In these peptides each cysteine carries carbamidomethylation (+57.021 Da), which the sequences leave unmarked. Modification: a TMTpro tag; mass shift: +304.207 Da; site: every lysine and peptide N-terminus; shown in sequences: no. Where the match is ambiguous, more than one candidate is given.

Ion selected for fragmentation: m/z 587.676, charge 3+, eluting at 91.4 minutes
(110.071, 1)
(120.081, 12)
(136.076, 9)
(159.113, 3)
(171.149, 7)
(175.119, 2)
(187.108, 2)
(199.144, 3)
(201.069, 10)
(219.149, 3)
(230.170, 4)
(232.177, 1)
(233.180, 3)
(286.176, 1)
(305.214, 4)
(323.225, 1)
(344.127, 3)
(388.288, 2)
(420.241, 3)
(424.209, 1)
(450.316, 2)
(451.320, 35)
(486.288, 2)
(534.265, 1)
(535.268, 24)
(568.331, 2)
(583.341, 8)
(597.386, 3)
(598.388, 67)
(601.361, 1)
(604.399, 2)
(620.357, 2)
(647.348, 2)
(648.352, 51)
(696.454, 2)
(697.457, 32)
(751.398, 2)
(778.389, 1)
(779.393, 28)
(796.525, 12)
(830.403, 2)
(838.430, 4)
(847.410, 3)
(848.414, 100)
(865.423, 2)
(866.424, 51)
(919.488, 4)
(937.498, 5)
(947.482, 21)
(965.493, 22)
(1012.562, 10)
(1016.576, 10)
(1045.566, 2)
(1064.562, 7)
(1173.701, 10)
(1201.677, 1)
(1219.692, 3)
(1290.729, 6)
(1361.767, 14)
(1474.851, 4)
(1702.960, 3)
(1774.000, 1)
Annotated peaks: 451.320 y1+ +K, 598.388 y2+ +F, 697.457 y3+ +V, 796.525 y4+ +V, 420.241 b1+ +D, 535.268 b2+ +D, 648.352 b3+ +L, 779.393 b4+ +M, 866.424 b5+ +S, 965.493 b6+ +V, 1064.562 b7+ +V, 848.414 b5-H2O+, 947.482 b6-H2O+, 620.357 a3+, 751.398 a4+, 838.430 a5+, 937.498 a6+, 159.113 int. SV-CO, 171.149 int. VV-CO, 187.108 int. SV, 199.144 int. VV, 286.176 int. SVV, 120.081 immonium F, 305.214 intact tag
Proposed peptides:
#1 DDLMSVVVFK [0.99]
PTMs: only the fixed ones
Elemental formula: C68[13C]14H135N13[15N]4O22S
Explained intensity: 78%
Cleavages seen: 9 of 9
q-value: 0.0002
Order not shown by the fragments: none

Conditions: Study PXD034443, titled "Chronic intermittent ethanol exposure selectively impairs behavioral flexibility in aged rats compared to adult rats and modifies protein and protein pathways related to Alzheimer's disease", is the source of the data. Source organism: Rattus norvegicus. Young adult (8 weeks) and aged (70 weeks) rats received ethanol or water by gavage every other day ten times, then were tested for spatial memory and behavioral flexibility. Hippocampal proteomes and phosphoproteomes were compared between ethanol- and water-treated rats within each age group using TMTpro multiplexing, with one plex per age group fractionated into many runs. The sample: material: hippocampus; time: aged (70 weeks old at start); tmt mix: ethanol gavage and water gavage rats; fraction: 9. The proteins had been digested by trypsin. Run on Q Exactive HF.